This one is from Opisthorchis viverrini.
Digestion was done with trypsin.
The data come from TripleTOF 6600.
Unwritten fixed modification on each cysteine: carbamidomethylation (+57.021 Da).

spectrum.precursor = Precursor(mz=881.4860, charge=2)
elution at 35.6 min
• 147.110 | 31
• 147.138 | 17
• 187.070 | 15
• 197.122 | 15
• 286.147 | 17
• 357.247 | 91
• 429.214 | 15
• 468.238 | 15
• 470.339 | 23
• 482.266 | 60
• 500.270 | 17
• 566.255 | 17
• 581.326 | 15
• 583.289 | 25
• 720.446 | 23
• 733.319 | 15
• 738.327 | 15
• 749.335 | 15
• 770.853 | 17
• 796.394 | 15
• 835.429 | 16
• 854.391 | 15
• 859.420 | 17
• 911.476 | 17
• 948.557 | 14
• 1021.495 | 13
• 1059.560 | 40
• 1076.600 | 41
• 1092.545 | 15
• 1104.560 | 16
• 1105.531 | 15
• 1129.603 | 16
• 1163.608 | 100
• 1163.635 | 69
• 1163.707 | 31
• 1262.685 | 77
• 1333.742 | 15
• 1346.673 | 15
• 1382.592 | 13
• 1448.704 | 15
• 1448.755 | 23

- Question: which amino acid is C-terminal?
  K, lysine.

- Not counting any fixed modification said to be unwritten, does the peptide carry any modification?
  None to report.

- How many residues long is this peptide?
  It contains 16 residues.

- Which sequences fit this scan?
  1. LTVDAVSQLDSYLPLK (99%)

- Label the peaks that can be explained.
  y1+ (147.110) | y3+ (357.247) | y4+ (470.339) | y6+ (720.446) | y7+ (835.429) | y8+ (948.557) | y9+ (1076.600) | y10+ (1163.635) | y11+ (1262.685) | y12+ (1333.742) | y13+ (1448.755) | b5+ (500.270) | b11+ (1129.603) | y9-NH3+ (1059.560) | b2-H2O+ (197.122) | b5-H2O+ (482.266) | b6-H2O+ (581.326) | b8-H2O+ (796.394) | internal DA (187.070)

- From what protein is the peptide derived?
  T-complex protein 1 subunit eta (X801_09322, A0A1S8WKB5), residues 194 to 209 (not unique: other genes encoding it, 1).

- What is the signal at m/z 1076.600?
  The ion at m/z 1076.600 is y9+, corresponding to the last 9 residues (QLDSYLPLK), charge 1+.

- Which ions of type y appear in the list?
  y1, y3, y4, y6, y7, y8, y9, y10, y11, y12 and y13.